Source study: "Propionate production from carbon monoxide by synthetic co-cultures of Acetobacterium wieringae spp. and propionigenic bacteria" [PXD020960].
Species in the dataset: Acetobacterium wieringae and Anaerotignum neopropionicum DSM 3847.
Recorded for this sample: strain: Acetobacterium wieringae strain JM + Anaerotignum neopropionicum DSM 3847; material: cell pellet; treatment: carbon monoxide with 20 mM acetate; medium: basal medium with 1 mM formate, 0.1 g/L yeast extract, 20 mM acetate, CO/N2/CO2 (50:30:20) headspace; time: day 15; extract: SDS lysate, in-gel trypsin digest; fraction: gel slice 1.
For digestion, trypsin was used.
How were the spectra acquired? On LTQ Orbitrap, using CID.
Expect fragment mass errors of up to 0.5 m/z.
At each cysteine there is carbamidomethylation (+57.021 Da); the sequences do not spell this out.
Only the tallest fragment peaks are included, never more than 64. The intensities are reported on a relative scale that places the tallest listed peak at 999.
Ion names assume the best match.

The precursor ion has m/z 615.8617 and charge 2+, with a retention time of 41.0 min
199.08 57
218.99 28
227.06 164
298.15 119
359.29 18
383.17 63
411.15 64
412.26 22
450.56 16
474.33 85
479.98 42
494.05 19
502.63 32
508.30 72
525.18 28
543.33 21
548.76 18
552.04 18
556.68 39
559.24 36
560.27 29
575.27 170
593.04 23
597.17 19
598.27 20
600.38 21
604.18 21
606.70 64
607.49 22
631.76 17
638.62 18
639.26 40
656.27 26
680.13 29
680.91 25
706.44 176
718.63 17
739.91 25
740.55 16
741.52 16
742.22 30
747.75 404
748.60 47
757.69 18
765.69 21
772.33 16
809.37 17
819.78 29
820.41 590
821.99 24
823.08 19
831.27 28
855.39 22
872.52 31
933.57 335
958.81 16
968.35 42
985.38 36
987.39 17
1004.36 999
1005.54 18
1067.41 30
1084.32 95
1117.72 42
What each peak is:
| m/z | ion |
|---|---|
| 474.33 | y4 |
| 575.27 | y5 |
| 706.44 | y6 |
| 820.41 | y7 |
| 933.57 | y8 |
| 1004.36 | y9 |
| 1117.72 | y10 |
| 559.24 | y10++ |
| 227.06 | b2 |
| 298.15 | b3 |
| 411.15 | b4 |
| 525.18 | b5 |
| 656.27 | b6 |
| 872.52 | b8 |
| 985.38 | b9 |
| 1084.32 | b10 |
| 508.30 | b5-NH3 |
| 639.26 | b6-NH3 |
| 855.39 | b8-NH3 |
| 968.35 | b9-NH3 |
| 1067.41 | b10-NH3 |
| 199.08 | a2 |
| 383.17 | a4 |
| 412.26 | b4 isotope |
| 1005.54 | y9 isotope |
Proposed peptides:
* ILALNMTDIVK, 99%
Elemental formula: C55H99N13O16S
Explained intensity: 72%
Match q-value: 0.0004
Termini: one end was not made by the enzyme